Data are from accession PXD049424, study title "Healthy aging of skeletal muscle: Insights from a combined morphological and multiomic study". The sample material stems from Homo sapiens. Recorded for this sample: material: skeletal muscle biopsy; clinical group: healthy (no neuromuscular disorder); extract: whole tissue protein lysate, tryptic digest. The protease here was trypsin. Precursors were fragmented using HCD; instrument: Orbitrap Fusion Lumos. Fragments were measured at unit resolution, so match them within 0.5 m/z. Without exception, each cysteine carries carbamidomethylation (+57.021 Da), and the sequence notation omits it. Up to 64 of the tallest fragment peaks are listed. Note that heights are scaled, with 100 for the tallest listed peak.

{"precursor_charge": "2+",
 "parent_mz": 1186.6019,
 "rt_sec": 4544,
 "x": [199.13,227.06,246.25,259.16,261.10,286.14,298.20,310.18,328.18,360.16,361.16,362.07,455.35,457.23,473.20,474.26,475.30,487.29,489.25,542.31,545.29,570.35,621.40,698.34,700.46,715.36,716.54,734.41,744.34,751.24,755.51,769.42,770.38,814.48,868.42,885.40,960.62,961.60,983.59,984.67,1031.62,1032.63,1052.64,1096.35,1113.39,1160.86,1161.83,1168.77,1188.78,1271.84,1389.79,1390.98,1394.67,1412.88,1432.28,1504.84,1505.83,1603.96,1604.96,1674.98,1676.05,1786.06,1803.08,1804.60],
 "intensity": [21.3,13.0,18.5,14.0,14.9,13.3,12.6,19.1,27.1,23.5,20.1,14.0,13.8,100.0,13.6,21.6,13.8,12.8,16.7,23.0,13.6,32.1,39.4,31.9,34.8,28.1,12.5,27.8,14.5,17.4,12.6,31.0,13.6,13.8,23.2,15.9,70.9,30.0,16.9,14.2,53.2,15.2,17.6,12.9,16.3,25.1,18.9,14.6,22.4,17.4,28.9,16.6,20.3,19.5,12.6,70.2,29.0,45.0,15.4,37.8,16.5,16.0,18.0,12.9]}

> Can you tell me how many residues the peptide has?
21 residues.

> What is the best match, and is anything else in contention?
PTEEIQAVDTQEAPEIFLDVK
ID confidence: near certain

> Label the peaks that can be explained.
m/z 246.25: y2
m/z 474.26: y4
m/z 621.40: y5
m/z 734.41: y6
m/z 960.62: y8
m/z 1031.62: y9
m/z 1389.79: y12
m/z 1504.84: y13
m/z 1603.96: y14
m/z 1674.98: y15
m/z 1803.08: y16
m/z 199.13: b2
m/z 328.18: b3
m/z 457.23: b4
m/z 570.35: b5
m/z 698.34: b6
m/z 769.42: b7
m/z 868.42: b8
m/z 983.59: b9
m/z 310.18: b3-H2O
m/z 1394.67: b13-H2O
m/z 542.31: a5
m/z 770.38: b7 13C
m/z 961.60: y8 13C
m/z 1032.63: y9 13C
m/z 1390.98: y12 13C
m/z 1505.83: y13 13C
m/z 1604.96: y14 13C
m/z 1676.05: y15 13C

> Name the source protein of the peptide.
Titin (TTN, Q8WZ42), residues 14602 to 14622.

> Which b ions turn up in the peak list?
b2, b3, b4, b5, b6, b7, b8 and b9.

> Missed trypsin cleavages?
Zero missed sites.

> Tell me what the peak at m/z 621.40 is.
The annotation at m/z 621.40 is y5, which stands for the last 5 residues (FLDVK), charge 1+.